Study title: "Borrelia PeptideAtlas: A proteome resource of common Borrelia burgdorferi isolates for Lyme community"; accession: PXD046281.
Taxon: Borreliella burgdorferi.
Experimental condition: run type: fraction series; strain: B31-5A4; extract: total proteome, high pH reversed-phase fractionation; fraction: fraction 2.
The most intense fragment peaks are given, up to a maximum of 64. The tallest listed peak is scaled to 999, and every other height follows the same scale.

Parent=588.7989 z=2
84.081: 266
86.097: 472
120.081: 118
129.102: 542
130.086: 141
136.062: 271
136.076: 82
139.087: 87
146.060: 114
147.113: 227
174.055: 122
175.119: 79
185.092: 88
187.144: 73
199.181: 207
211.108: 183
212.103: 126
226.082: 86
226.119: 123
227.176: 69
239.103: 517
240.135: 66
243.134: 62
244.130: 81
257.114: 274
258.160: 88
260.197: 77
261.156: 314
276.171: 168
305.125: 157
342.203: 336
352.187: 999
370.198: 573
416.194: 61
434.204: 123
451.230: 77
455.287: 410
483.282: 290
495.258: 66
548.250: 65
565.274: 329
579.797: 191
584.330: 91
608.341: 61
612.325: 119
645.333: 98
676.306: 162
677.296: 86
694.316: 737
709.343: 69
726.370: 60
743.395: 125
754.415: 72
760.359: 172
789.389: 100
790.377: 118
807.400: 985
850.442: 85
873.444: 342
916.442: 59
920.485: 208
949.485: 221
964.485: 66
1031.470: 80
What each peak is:
ion	m/z
b3-H2O	352.187
y6	807.400
b3	370.198
y1-H2O	129.102
b2-H2O	239.103
immonium L/I	86.097
a3	342.203
b2	257.114
immonium K-NH3	84.081
y1	147.113
y7	920.485
precursor-H2O^2	579.797
y1-NH3	130.086
y6-CH4SO	743.395
y6-NH3	790.377
y6-H2O	789.389
y2	260.197
int EL	243.134
Hits:
1. [Acetyl]-DVLM[Oxidation]N[Deamidated]RELK, 99%
Molecular formula: C49H85N13O18S | Error: -2.0 ppm | Measured neutral mass: 1175.583 Da